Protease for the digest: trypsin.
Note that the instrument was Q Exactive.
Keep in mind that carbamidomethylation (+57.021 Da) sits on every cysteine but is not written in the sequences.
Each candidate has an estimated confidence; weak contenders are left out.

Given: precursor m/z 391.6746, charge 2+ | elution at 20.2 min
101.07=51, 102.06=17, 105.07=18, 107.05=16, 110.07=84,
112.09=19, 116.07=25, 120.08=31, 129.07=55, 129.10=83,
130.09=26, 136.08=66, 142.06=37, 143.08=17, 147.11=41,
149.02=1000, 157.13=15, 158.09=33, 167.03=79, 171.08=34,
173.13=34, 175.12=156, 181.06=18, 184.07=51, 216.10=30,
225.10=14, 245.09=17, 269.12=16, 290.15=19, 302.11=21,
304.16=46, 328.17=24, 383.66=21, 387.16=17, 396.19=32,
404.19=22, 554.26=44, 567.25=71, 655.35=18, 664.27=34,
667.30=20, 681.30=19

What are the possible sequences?
SQGGYDR, 0.85

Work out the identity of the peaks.
- 101.07: imm. Q
- 112.09: imm. R-NH3
- 136.08: imm. Y
- 158.09: y1-NH3
- 175.12: y1
- 216.10: b2
- 290.15: y2
- 567.25: y5